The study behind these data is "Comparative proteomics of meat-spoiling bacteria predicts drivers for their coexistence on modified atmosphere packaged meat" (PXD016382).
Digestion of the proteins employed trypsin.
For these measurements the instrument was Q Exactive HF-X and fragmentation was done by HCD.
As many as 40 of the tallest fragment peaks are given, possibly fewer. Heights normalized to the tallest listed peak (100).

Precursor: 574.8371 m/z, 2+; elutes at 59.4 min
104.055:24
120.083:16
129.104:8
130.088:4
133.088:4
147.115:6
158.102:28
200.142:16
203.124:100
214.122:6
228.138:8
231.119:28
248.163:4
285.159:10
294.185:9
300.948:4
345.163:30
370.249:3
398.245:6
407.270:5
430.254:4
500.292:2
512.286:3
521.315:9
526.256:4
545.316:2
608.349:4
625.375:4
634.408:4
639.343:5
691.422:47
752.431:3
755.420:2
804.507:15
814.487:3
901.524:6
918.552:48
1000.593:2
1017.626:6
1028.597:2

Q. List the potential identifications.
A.
1. MVNIGLNLFK: 99%

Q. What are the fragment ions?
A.
203.12	a2
918.55	y8
691.42	y6
345.16	b3
231.12	b2
104.06	imm. M
200.14	NI-CO internal
120.08	imm. F
804.51	y7
285.16	NIG internal
294.19	y2
521.32	y4
228.14	NI internal
129.10	y1-H2O
901.52	y8-NH3
398.25	NIGL internal
147.12	y1
1017.63	y9
214.12	VN internal
407.27	y3
130.09	y1-NH3
1000.59	y9-NH3